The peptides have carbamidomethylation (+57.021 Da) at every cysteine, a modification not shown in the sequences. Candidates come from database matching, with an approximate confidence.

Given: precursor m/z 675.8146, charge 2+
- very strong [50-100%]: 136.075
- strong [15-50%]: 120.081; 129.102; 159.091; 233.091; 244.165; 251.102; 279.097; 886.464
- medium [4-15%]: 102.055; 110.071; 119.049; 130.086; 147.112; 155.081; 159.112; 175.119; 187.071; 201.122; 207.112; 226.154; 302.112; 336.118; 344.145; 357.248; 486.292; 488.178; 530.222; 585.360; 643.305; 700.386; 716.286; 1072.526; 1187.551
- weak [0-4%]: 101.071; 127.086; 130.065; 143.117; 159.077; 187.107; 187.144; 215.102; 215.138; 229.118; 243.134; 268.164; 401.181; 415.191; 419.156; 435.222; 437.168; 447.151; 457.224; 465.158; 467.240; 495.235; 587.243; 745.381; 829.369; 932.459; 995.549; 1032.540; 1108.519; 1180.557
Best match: YDGEWDVELPK [0.99]
Modified residues: none | Error: +0.5 ppm | Matched intensity: 75% | Neutral mass: 1349.615 Da
Annotated peaks: 102.055 = E immonium | 129.102 = y1-H2O | 130.086 = y1-NH3 | 136.075 = Y immonium | 147.112 = y1 | 159.077 = internal GE-CO | 159.091 = W immonium | 187.071 = internal GE | 187.107 = internal DV-CO | 201.122 = internal VE-CO | 215.102 = internal DV | 215.138 = internal EL-CO | 226.154 = y2-H2O | 229.118 = internal VE | 243.134 = internal EL | 244.165 = y2 | 251.102 = a2 | 279.097 = b2 | 302.112 = internal WD | 336.118 = b3 | 344.145 = internal DVE | 357.248 = y3 | 401.181 = internal WDV | 435.222 = y7-NH3 2+ | 437.168 = a4 | 447.151 = b4-H2O | 457.224 = internal DVEL | 465.158 = b4 | 486.292 = y4 | 488.178 = internal DGEW | 530.222 = internal EWDV | 585.360 = y5 | 700.386 = y6 | 886.464 = y7 | 1072.526 = y9 | 1187.551 = y10

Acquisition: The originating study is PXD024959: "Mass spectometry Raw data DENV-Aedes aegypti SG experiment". The study covers Aedes aegypti and Dengue virus. The digest was prepared with trypsin.